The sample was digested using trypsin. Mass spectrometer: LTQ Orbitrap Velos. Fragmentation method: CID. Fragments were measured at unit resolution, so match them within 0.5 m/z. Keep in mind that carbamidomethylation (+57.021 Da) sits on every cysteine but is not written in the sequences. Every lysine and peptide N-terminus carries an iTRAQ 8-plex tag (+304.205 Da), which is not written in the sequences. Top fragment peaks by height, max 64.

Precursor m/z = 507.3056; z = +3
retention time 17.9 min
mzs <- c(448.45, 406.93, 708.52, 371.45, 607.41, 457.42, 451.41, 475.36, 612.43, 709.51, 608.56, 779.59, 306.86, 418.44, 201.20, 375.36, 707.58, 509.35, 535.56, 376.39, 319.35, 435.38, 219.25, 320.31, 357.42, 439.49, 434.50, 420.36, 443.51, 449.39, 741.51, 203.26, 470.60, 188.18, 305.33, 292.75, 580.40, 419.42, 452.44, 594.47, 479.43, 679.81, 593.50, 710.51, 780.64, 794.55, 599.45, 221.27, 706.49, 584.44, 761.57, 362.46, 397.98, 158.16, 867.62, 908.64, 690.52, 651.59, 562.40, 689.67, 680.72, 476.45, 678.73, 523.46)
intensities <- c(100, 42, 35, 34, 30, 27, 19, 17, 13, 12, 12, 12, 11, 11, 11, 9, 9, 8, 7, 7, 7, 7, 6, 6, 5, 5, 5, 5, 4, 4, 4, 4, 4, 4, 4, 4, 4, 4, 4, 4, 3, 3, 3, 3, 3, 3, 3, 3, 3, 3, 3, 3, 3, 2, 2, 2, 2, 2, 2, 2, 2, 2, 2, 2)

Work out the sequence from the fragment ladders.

A precursor at m/z 507.3056 with charge 3+ means a neutral mass of 1518.895 Da.

y series, read from the C-terminus, beginning at water plus a proton (19.018):
y1 451.41: +432.39 = K(+304.21)
y? 607.41: +156.00 = a gap that could be R, or G + V
y? 708.52: +101.11 = T
y? 779.59: +71.07 = A
y? 908.64: +129.05 = E
From the final y ion to the whole peptide (MH+): 611.26 = a gap that could be C(+57.02) + F, or C(+57.02) + M(+15.99), after taking off the terminal +304.21

The b ladder begins at 1.007 (a proton) and is read from the N-terminus:
b1 418.44: +417.43 = L/I with the terminal +304.21
b2 475.36: +56.92 = G
b3 612.43: +137.07 = H
b4 741.51: +129.08 = E

What the steps support is LGHEAT[156.00 Da]K; they leave the rest open. L is written for L/I.

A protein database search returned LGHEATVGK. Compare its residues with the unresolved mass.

The gap of 156.00 is VG, calculated 156.090.
The peptide's calculated mass is 1518.898 Da.

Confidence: 0.99
What each peak is:
* 451.41 = y1
* 607.41 = y3
* 708.52 = y4
* 779.59 = y5
* 908.64 = y6
* 523.46 = y7^2
* 418.44 = b1
* 475.36 = b2
* 612.43 = b3
* 306.86 = b3^2
* 741.51 = b4
* 371.45 = b4^2
* 406.93 = b5^2
* 448.45 = b6-H2O^2
* 584.44 = a3
* 457.42 = b6^2 or b2-H2O
* 419.42 = b1+i
* 452.44 = y1+i
* 476.45 = b2+i
* 608.56 = y3+i
* 709.51 = y4+i
* 780.64 = y5+i